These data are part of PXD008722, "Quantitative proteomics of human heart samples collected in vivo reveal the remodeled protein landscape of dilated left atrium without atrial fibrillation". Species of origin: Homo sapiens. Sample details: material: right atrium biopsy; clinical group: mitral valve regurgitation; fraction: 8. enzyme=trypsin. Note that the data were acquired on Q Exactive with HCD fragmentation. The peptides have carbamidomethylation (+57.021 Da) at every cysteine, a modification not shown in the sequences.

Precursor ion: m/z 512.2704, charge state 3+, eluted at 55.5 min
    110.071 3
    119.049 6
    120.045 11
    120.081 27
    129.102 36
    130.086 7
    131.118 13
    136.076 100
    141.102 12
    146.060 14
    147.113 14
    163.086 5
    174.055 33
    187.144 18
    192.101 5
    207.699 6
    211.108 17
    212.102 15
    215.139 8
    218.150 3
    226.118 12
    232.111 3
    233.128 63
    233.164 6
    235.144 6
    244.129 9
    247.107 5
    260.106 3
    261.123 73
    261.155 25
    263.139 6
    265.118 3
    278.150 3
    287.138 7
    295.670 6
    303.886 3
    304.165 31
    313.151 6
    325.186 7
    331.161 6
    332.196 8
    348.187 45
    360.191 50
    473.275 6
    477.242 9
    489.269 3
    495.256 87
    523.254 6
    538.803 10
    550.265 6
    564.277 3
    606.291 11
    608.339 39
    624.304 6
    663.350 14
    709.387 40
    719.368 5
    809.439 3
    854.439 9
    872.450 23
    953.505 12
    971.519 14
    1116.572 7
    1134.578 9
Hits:
* IW(+3.99)PYVYTLFSNK | 90%
PTMs: oxidation to kynurenine on W2 | Formula: C76H107N15O19 | Precursor error: +1.7 ppm | Source protein: Adenylate kinase 4, mitochondrial (AK4, P27144) | Order not shown by the fragments: I1-W2
Labelled peaks: 136.076: imm Y | 495.256: y_4 | 261.123: int(PY) | 233.128: int(PY-CO) | 360.191: int(PYV) | 348.187: y_3 | 709.387: y_6 | 608.339: y_5 | 129.102: y_1-H2O | 304.165: b_2 | 120.081: imm F | 261.155: y_2 | 872.450: y_7 | 187.144: int(TL-CO) | 971.519: y_8 | 663.350: b_5 | 147.113: y_1 | 953.505: y_8-H2O | 854.439: y_7-H2O | 477.242: y_4-H2O | 244.129: y_2-NH3 | 1134.578: y_9 | 215.139: int(TL) | 1116.572: y_9-H2O | 130.086: y_1-NH3 | 331.161: y_3-NH3 | 523.254: int(PYVY) | 235.144: int(YV-CO) | 550.265: int(W(+3.99)PYV) | 624.304: int(PYVYT) | 295.670: y_5-H2O 2+ | 263.139: int(YV) | 247.107: int(YT-H2O) | 564.277: b_4 | 265.118: int(YT)